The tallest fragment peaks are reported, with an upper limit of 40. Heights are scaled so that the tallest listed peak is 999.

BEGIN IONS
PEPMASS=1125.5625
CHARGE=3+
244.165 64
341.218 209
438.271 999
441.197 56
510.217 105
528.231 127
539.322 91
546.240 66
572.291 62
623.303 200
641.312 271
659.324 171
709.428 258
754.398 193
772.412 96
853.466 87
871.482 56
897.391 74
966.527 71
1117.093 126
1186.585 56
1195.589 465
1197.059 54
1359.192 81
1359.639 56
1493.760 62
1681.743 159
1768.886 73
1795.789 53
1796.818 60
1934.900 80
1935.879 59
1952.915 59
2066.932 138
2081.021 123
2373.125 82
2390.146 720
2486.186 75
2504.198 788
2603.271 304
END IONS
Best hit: SLDETLLVNPPDSLASNDQRQDAADGITPPPK
P(correct): 90%
Other possibilities: nothing close
PTMs: none
Calculated monoisotopic mass: 3373.6638 Da
Error: +0.6 ppm
Bonds covered: 13 of 31
Order not fixed by the main ion series: S1-T5, P10-D12, S13-D18, Q19-D22, A23-D25, G26-I27, P31-K32
Identified fragments: 244.17: y2; 341.22: y3; 438.27: y4; 539.32: y5; 709.43: y7; 966.53: y10; 1493.76: y14; 2081.02: y20; 2390.15: y23; 1195.59: y23(2+); 2504.20: y24; 2603.27: y25; 546.24: b5; 659.32: b6; 772.41: b7; 871.48: b8; 2373.13: y23-17; 1186.59: y23-18(2+); 2486.19: y24-18; 528.23: b5-18; 641.31: b6-18; 754.40: b7-18; 853.47: b8-18

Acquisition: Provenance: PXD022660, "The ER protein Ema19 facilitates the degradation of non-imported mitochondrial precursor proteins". The study covers Chlamydomonas reinhardtii and Saccharomyces cerevisiae. Experimental condition: material: cell lysate; medium: full medium with 2% glucose; extract: GFP-Trap co-immunoprecipitation, on-bead tryptic digest. Digestion enzyme: trypsin. MS instrument: Q Exactive HF. Fragment m/z values are singly charged equivalents where a charge could be assigned, and as recorded otherwise.